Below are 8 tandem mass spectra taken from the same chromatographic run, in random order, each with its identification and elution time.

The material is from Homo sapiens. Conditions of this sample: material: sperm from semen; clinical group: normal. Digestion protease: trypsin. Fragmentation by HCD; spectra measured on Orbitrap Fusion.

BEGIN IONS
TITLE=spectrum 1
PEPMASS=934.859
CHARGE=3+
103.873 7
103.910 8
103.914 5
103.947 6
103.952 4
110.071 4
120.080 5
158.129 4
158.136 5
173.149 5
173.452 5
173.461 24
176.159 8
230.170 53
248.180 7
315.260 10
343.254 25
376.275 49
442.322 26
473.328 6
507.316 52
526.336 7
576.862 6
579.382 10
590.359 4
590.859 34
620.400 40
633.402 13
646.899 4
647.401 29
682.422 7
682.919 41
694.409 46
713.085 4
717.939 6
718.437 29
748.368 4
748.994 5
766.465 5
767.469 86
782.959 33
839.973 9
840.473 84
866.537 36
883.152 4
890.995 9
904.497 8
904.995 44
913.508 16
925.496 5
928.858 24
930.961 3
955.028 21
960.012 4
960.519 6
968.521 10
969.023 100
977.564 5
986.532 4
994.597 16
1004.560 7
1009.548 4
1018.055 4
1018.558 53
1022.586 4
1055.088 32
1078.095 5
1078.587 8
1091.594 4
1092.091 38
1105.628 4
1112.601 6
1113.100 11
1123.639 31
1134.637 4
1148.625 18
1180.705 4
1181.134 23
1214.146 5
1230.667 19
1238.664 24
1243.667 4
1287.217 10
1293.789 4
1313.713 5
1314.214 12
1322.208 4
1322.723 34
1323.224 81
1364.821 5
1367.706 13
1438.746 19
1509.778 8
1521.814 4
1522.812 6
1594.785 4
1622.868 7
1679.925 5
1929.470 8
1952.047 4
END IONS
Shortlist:
* [TMT6plex]-LVHDK[TMT6plex]ELAAEDEQVFLMK[TMT6plex] - firm, 99%
Assigned peaks: Imm-H at 110.071, Imm-F at 120.080, intact tag at 230.170, a(1) at 315.260, b(1) at 343.254, y(1) at 376.275, b(2) at 442.322, y(2) at 507.316, b(5)++ at 526.336, b(3) at 579.382, b(6)++ at 590.859, y(3) at 620.400, b(7)++ at 647.401, b(8)++ at 682.919, b(4) at 694.409, b(9)++ at 718.437, y(4) at 767.469, b(10)++ at 782.959, b(11)++ at 840.473, y(5) at 866.537, b(12)++ at 904.995, parent-H2O+++ at 928.858, b(13)-H2O++ at 960.012, b(13)-NH3++ at 960.519, b(13)++ at 969.023, y(6)-NH3 at 977.564, y(6) at 994.597, b(14)-H2O++ at 1009.548, b(14)++ at 1018.558, y(14)++ at 1055.088, b(15)++ at 1092.091, y(7)-H2O at 1105.628, y(15)++ at 1112.601, y(15)++ isotope at 1113.100, y(7) at 1123.639, b(16)++ at 1148.625, b(6) at 1180.705, y(16)++ at 1181.134, b(17)++ at 1214.146, y(17)++ at 1230.667, y(8) at 1238.664, b(7) at 1293.789, b(8) at 1364.821, y(9) at 1367.706, y(10) at 1438.746, y(11) at 1509.778, y(12) at 1622.868, b(11) at 1679.925
Eluted at 29.3 min

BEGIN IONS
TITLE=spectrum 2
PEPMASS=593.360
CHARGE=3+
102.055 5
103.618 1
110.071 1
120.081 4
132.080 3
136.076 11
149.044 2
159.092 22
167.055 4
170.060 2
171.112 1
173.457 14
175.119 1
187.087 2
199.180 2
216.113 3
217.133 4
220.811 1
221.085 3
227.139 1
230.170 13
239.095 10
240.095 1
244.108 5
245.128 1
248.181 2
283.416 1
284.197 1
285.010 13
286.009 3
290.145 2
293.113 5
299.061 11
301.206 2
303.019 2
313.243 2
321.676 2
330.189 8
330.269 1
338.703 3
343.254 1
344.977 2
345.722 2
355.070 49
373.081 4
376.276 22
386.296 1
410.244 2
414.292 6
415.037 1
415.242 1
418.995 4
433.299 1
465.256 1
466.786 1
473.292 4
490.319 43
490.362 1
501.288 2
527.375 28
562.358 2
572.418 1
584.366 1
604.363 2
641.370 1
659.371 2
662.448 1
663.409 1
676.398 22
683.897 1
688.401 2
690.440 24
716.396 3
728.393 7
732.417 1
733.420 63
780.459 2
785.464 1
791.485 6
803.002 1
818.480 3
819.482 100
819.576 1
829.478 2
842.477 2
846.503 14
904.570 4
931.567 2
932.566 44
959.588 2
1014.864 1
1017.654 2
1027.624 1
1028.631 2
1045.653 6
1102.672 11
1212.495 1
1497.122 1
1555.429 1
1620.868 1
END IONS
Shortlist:
* [TMT6plex]-ALIYEIIGWNK[TMT6plex] - firm, 99%
Assigned peaks: Imm-E at 102.055, Imm-Y at 136.076, Imm-W at 159.092, internal IG at 171.112, internal GW-CO at 216.113, intact tag at 230.170, internal GW at 244.108, internal IIG at 284.197, internal YE at 293.113, b(1) at 301.206, y(3)-NH3++ at 330.189, y(3)++ at 338.703, y(1) at 376.276, a(2) at 386.296, b(2) at 414.292, y(5)-NH3++ at 415.242, y(2)-NH3 at 473.292, y(2) at 490.319, b(3) at 527.375, y(3)-NH3 at 659.371, a(4) at 662.448, y(3) at 676.398, b(4) at 690.440, y(4)-NH3 at 716.396, y(4) at 733.420, a(5) at 791.485, b(5) at 819.482, y(5)-NH3 at 829.478, y(5) at 846.503, a(6) at 904.570, b(6) at 932.566, y(6) at 959.588, a(7) at 1017.654, b(7) at 1045.653, b(8) at 1102.672
Eluted at 36.2 min

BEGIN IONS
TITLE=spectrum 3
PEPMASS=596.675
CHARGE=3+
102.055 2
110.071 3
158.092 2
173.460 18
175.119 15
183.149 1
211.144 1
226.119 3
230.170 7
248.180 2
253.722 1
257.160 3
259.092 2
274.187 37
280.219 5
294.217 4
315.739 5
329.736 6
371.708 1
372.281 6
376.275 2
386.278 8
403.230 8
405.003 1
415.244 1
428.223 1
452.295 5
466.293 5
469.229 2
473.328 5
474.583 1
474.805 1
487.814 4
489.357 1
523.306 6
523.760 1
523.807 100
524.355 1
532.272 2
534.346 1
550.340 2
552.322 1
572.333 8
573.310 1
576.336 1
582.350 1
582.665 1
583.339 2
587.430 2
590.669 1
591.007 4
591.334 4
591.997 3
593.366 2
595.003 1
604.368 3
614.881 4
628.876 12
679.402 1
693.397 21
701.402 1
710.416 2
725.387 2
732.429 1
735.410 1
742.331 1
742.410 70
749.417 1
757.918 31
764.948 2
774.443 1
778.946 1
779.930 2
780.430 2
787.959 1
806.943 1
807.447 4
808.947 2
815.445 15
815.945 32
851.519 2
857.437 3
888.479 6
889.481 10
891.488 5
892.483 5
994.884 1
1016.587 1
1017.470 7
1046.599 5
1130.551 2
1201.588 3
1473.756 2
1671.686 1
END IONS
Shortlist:
* [TMT6plex]-K[TMT6plex]ALC[Carbamidomethyl]DPLEEVR - firm, 99%
Assigned peaks: Imm-E at 102.055, y(1)-NH3 at 158.092, y(1) at 175.119, internal PL-CO at 183.149, internal PL at 211.144, intact tag at 230.170, y(2)-NH3 at 257.160, internal EE at 259.092, y(2) at 274.187, b(1)++ at 294.217, b(2)++ at 329.736, y(6)++ at 371.708, b(3)++ at 386.278, y(3) at 403.230, b(4)++ at 466.293, internal PLEE at 469.229, b(5)++ at 523.807, y(4) at 532.272, b(6)++ at 572.333, b(1) at 587.430, parent-H2O+++ at 590.669, b(7)++ at 628.876, b(8)++ at 693.397, y(6)-NH3 at 725.387, y(6) at 742.410, b(9)++ at 757.918, b(10)++ at 807.447, y(7) at 857.437, y(8) at 1017.470, b(5) at 1046.599, y(9) at 1130.551, y(10) at 1201.588
Eluted at 22.6 min

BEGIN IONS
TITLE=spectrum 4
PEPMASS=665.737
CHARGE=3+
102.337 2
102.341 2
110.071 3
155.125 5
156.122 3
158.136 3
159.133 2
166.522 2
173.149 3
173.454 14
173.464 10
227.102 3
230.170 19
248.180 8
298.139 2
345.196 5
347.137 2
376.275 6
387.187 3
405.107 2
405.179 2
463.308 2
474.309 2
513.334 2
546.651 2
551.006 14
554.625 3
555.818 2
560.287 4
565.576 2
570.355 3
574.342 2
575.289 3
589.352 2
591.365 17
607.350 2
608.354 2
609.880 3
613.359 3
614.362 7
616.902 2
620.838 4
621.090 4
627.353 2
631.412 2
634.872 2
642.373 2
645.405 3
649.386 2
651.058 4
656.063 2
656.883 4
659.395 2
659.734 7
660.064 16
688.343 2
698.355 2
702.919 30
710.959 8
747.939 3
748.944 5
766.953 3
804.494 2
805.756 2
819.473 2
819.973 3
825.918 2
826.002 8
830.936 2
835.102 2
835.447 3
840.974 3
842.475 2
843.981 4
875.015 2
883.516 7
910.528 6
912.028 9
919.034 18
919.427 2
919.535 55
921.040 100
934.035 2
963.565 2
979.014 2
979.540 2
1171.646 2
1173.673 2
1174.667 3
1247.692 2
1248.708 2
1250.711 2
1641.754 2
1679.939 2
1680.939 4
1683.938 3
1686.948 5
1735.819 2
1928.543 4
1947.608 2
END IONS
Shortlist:
* [TMT6plex]-DTEK[TMT6plex]K[TMT6plex]DQSK[TMT6plex] - firm, 98%
Assigned peaks: intact tag at 230.170, b(1) at 345.196, y(1) at 376.275, y(2) at 463.308, y(6)+++ at 474.309, y(8)+++ at 551.006, y(3)-NH3 at 574.342, b(3) at 575.289, y(3) at 591.365, b(5)++ at 645.405, parent-H2O+++ at 659.734, parent-NH3+++ at 660.064, b(6)++ at 702.919, y(6)++ at 710.959, b(7)++ at 766.953, y(8)++ at 826.002
Eluted at 10.8 min

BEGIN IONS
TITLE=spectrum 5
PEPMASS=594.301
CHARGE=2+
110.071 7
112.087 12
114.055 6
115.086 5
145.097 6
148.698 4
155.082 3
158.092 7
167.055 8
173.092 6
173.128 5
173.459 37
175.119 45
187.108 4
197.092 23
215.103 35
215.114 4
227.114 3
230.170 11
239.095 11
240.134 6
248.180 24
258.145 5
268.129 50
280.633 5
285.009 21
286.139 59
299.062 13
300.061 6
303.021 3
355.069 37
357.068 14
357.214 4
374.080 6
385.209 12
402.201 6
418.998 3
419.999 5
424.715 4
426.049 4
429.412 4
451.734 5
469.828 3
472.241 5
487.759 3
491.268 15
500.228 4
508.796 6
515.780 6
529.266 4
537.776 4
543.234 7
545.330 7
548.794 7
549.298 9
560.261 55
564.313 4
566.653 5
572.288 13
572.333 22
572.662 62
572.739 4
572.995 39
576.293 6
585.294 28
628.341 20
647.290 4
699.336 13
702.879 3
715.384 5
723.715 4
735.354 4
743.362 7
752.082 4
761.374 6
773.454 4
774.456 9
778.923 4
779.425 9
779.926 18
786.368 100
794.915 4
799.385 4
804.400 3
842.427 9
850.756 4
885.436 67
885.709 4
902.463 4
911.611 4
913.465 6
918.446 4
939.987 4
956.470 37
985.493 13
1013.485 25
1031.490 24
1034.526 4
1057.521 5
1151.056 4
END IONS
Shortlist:
* [Acetyl]-ATAVSRPC[Carbamidomethyl]AGR - firm, 99%
Assigned peaks: Imm-R-NH3 at 112.087, b(1) at 114.055, internal TA-CO at 145.097, internal TA-H2O at 155.082, y(1)-NH3 at 158.092, internal TA at 173.092, y(1) at 175.119, a(2) at 187.108, b(2)-H2O at 197.092, b(2) at 215.103, y(2)-NH3 at 215.114, a(3) at 258.145, b(3)-H2O at 268.129, y(5)++ at 280.633, b(3) at 286.139, a(4) at 357.214, b(4) at 385.209, y(7)++ at 402.201, y(8)++ at 451.734, b(5) at 472.241, y(10)-NH3++ at 529.266, y(10)++ at 537.776, y(5)-NH3 at 543.234, y(5) at 560.261, parent-H2O++ at 585.294, b(6) at 628.341, y(6)-NH3 at 699.336, y(7)-NH3 at 786.368, y(8) at 902.463, b(9) at 956.470, a(10) at 985.493, b(10) at 1013.485, y(10)-NH3 at 1057.521
Eluted at 10.1 min

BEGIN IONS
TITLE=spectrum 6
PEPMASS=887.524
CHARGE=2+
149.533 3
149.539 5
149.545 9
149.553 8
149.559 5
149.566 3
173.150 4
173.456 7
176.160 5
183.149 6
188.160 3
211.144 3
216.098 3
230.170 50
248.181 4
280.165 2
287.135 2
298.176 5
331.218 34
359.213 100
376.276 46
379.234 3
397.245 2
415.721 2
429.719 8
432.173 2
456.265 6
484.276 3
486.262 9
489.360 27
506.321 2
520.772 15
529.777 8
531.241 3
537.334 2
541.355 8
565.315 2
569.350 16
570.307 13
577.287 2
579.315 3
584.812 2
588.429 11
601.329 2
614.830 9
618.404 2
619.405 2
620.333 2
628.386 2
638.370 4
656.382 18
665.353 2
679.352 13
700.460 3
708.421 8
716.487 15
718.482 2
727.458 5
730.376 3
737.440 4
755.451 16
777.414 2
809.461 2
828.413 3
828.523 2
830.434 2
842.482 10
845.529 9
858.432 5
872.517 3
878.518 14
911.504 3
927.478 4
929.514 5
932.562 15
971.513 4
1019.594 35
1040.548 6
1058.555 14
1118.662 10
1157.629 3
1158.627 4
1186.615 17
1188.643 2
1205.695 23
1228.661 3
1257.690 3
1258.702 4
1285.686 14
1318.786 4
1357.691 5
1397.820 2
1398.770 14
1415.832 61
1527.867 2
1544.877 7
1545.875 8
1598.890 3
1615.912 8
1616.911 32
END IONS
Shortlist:
* [TMT6plex]-EPISVSSEQVLK[TMT6plex] - firm, 99%
Assigned peaks: internal PI-CO at 183.149, internal PI at 211.144, intact tag at 230.170, internal PIS-H2O at 280.165, internal PIS at 298.176, a(1) at 331.218, b(1) at 359.213, y(1) at 376.276, internal PISV at 397.245, internal SSEQ at 432.173, b(2) at 456.265, internal PISVS at 484.276, y(2) at 489.360, a(3) at 541.355, b(3) at 569.350, y(3) at 588.429, a(4) at 628.386, b(4)-H2O at 638.370, b(4) at 656.382, y(11)++ at 708.421, y(4) at 716.487, a(5) at 727.458, b(5)-H2O at 737.440, b(5) at 755.451, b(6) at 842.482, y(5) at 845.529, parent-H2O++ at 878.518, b(7)-H2O at 911.504, b(7) at 929.514, y(6) at 932.562, y(7) at 1019.594, b(8)-H2O at 1040.548, b(8) at 1058.555, y(8) at 1118.662, a(9) at 1158.627, b(9) at 1186.615, y(9) at 1205.695, a(10) at 1257.690, b(10) at 1285.686, y(10) at 1318.786, y(11)-H2O at 1397.820, b(11) at 1398.770, y(11) at 1415.832
Eluted at 23.4 min

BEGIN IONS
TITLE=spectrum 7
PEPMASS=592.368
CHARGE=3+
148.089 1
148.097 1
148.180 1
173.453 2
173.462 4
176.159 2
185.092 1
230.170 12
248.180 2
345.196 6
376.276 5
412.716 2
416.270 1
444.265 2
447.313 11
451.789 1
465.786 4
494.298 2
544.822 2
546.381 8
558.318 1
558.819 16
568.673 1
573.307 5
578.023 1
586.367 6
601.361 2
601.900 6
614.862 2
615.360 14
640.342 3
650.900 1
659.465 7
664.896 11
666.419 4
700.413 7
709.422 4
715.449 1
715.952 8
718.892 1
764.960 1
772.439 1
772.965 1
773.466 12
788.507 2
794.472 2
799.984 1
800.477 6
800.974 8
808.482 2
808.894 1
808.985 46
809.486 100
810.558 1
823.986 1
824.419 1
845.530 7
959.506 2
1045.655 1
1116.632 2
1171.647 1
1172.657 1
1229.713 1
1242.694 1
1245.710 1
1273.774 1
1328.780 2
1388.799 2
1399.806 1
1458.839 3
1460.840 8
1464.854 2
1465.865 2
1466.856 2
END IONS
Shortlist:
* [TMT6plex]-DVEK[TMT6plex]GELVAK[TMT6plex] - firm, 99%
Assigned peaks: intact tag at 230.170, b(1) at 345.196, y(1) at 376.276, a(2) at 416.270, b(2) at 444.265, y(2) at 447.313, b(4)++ at 465.786, b(5)++ at 494.298, y(3) at 546.381, b(6)++ at 558.819, b(3) at 573.307, parent-H2O+++ at 586.367, y(7)++ at 601.900, b(7)++ at 615.360, y(4) at 659.465, b(8)++ at 664.896, y(8)++ at 666.419, b(9)++ at 700.413, y(9)++ at 715.952, y(5) at 788.507, y(6) at 845.530, b(6) at 1116.632, b(7) at 1229.713, b(8) at 1328.780
Eluted at 19.8 min

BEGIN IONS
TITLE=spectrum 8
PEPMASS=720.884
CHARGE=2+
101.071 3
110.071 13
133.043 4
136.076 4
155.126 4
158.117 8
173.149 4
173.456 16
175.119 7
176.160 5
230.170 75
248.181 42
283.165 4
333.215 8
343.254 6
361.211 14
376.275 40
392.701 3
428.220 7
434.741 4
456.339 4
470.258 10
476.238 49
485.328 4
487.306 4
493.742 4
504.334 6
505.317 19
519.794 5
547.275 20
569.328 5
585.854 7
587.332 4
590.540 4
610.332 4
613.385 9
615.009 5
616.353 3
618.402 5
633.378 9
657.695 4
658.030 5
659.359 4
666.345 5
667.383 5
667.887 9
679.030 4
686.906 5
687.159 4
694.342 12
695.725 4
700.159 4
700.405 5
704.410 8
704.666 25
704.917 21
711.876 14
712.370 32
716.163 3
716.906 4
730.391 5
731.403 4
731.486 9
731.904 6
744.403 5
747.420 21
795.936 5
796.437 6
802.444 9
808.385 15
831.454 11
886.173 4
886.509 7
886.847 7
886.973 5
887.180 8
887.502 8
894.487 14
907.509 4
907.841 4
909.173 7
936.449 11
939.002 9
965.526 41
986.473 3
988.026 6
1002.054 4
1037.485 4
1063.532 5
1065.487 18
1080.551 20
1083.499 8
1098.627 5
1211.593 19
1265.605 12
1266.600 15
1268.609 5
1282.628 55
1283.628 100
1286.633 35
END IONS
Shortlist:
* [TMT6plex]-MDAFNQEK[TMT6plex] - firm, 99%
Assigned peaks: Imm-Q at 101.071, intact tag at 230.170, a(1) at 333.215, b(1) at 361.211, y(1) at 376.275, b(2) at 476.238, y(2)-H2O at 487.306, y(2) at 505.317, b(3) at 547.275, y(3)-NH3 at 616.353, y(3) at 633.378, a(4) at 666.345, b(4) at 694.342, parent-H2O++ at 711.876, parent-NH3++ at 712.370, y(4)-NH3 at 730.391, y(4) at 747.420, b(5) at 808.385, y(5) at 894.487, b(6) at 936.449, y(6) at 965.526, y(7)-NH3 at 1063.532, b(7) at 1065.487, y(7) at 1080.551
Eluted at 21.5 min